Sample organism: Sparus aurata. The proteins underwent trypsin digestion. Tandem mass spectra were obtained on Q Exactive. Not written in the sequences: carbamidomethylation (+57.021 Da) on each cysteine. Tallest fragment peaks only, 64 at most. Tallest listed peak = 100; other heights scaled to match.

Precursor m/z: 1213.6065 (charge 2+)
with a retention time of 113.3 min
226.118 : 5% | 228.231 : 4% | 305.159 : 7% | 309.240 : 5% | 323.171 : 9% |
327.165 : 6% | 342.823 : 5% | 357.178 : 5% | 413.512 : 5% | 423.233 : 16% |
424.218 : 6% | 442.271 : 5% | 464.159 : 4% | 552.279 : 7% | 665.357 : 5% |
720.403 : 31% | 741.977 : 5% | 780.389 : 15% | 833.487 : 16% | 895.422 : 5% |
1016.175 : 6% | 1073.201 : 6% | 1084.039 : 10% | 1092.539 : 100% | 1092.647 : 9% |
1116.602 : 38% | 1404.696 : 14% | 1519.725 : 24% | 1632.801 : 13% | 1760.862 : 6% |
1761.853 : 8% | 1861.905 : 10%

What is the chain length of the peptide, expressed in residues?
Number of residues: 21.

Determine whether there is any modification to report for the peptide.
No modification to report.

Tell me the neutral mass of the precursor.
Subtract 1.00728 from the m/z and multiply the result by 2: 2425.198 Da.

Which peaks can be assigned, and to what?
1092.539 y19^2+, 1116.602 y10, 720.403 y6, 1519.725 y13, 833.487 y7, 423.233 y3, 1404.696 y12, 1632.801 y14, 1861.905 y16, 323.171 int. PPQ, 1761.853 y15 iso1, 552.279 int. PPQTQ, 1760.862 y15, 424.218 int. PPQT, 327.165 int. PQT, 226.118 int. PQ, 665.357 int. PPQTQI, 357.178 int. QID

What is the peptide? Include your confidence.
LEPPQTQIDCQPGELPTVFTR [99%]